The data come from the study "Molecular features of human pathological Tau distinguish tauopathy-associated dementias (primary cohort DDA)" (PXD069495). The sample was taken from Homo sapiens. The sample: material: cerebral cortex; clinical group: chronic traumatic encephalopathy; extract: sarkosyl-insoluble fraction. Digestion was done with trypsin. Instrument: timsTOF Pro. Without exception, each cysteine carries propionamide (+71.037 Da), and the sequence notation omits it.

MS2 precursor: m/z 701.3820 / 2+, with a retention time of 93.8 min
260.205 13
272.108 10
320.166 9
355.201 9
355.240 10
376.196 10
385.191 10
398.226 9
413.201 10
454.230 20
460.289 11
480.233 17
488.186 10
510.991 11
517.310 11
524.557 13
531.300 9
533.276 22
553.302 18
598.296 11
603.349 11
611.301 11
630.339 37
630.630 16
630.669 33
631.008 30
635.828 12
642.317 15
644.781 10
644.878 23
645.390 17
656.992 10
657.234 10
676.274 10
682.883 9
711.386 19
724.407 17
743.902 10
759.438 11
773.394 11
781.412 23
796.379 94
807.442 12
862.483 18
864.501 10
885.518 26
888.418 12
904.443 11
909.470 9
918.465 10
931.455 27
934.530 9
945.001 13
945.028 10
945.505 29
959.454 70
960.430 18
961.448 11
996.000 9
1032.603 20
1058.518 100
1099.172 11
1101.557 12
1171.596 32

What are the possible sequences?
APVGEVENYVIVL
Assignment confidence: confident

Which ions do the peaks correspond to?
454.23 b5
553.30 b6
796.38 b8
959.45 b9
1058.52 b10
1171.60 b11
931.46 a9
611.30 PVGEVE internal

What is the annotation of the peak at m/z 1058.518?
The peak at m/z 1058.518 belongs to b10, i.e. the first 10 residues (APVGEVENYV), charge 1+.

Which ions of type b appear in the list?
b5, b6, b8, b9, b10 and b11.

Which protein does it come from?
Tenascin-R (TNR, Q92752), residues 975 to 987.